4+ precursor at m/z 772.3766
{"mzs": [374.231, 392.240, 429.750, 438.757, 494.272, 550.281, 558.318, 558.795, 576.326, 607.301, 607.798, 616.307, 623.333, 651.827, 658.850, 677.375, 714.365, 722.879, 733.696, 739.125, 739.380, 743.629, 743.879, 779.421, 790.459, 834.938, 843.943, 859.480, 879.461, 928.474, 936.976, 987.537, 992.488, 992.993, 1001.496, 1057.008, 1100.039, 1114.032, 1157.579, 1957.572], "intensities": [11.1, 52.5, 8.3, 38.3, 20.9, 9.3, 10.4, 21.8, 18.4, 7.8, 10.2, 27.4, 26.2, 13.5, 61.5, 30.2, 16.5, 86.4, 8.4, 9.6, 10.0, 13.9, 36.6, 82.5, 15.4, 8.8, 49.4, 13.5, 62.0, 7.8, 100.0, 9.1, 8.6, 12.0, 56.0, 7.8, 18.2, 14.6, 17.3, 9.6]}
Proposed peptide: [iTRAQ8plex]-SPSTLS[Phospho]QEDAELQAAINASLEESRR - 99%
Mods: an iTRAQ 8-plex tag on the N-terminus and phosphorylation on S6; Calculated monoisotopic mass: 3085.4872 Da; Precursor mass error: -3.2 ppm; Matched intensity: 66%; Cleavages seen: 11 of 24; Precursor neutral mass: 3085.477 Da; Order not shown by the fragments: S1-S3, S6-Q7, A15-R25
What each peak is: 558.318 is b3-H2O | 576.326 is b3 | 623.333 is y11++ | 658.850 is y12++ | 677.375 is b4 | 714.365 is y13-NH3++ | 722.879 is y13++ | 779.421 is y14++ | 790.459 is b5 | 834.938 is y15-H2O++ | 843.943 is y15++ | 859.480 is b6-H3PO4 | 879.461 is y16++ | 936.976 is y17++ | 987.537 is b7-H3PO4 | 992.488 is y18-H2O++ | 992.993 is y18-H2O++ isotope | 1001.496 is y18++ | 1057.008 is y19-NH3++ | 1100.039 is y20-H3PO4++

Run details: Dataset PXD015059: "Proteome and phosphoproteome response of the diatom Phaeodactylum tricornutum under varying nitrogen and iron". Sample organism: Phaeodactylum tricornutum. Sample conditions: material: cells; fraction: fraction 2. Spectrometer: LTQ Orbitrap Velos.